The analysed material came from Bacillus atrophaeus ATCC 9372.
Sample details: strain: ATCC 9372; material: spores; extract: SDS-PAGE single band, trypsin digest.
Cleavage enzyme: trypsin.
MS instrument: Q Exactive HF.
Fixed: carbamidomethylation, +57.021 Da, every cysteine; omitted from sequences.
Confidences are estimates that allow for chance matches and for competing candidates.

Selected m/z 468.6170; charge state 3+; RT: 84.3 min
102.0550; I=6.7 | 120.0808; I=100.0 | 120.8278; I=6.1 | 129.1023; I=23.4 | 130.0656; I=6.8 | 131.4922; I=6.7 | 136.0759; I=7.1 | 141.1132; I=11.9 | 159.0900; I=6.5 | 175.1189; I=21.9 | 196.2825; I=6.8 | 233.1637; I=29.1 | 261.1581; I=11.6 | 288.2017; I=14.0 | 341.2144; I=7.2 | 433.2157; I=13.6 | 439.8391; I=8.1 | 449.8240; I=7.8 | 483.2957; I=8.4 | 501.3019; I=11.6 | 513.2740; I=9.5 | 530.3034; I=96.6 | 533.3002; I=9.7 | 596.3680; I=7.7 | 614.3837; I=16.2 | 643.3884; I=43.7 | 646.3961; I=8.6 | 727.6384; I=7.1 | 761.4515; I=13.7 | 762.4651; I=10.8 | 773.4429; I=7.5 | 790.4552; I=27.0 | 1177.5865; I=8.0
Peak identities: {"120.0808": "immonium F", "175.1189": "y1", "233.1637": "internal-IF-28", "261.1581": "internal-IF", "288.2017": "y2", "483.2957": "b5-18", "501.3019": "b5", "513.2740": "y4-17", "530.3034": "y4", "596.3680": "b6-18", "614.3837": "b6", "643.3884": "y5", "761.4515": "b7", "790.4552": "y6"}
Proposed sequence: SKTIAIFINQIR (prob. 98%)
PTMs: none | Molecular formula: C64H110N18O17 | Monoisotopic mass: 1402.8296 Da | Precursor mass error: -0.3 ppm | Bonds covered: 6 of 11 | Source protein: Protein RecA (recA, A0ABM5LWG4) | Protein positions: 183-194 | Neutral mass: 1402.829 Da